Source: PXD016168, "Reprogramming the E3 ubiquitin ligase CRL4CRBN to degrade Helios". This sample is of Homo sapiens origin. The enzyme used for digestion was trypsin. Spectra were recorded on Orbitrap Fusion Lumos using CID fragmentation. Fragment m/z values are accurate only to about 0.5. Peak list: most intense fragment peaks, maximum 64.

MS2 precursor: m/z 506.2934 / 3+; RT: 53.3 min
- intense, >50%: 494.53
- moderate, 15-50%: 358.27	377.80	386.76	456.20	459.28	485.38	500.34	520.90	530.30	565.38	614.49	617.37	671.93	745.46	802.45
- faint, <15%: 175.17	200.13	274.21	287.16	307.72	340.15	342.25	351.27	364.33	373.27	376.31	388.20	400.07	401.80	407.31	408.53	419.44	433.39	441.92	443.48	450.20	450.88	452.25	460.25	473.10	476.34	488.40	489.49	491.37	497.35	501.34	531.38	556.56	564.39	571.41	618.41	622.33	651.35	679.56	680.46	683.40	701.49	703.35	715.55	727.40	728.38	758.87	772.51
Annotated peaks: y1 +R = 175.17 | y2 +V = 274.21 | y4 +AN = 459.28 | y5 +A = 530.30 | y6 +S = 617.37 | y7 +Q = 745.46 | y7²⁺ = 373.27 | y9²⁺ +SA = 452.25 | b4 = 614.49 | b5 +S = 701.49 | b6 +A = 772.51 | b6²⁺ = 386.76 | b7²⁺ +Q = 450.88 | b8²⁺ +S = 494.53 | b11²⁺ +AAN = 622.33 | b12²⁺ +V = 671.93 | b6-H2O²⁺ = 377.80 | b8-H2O²⁺ = 485.38 | b9-H2O²⁺ = 520.90 | y3 or b2 = 388.20 | y11²⁺ or b10²⁺ = 565.38 | y4 M+1 = 460.25 | y5 M+1 = 531.38 | y6 M+1 = 618.41
Interpretation: [TMT6plex]-SAILSAQSAANVR (99%)
Elemental formula: C61[13C]4H114N19[15N]O21
Calculated monoisotopic mass: 1515.8572 Da
Mass error: +0.8 ppm
Matched intensity: 65%
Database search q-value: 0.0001
Species: Homo sapiens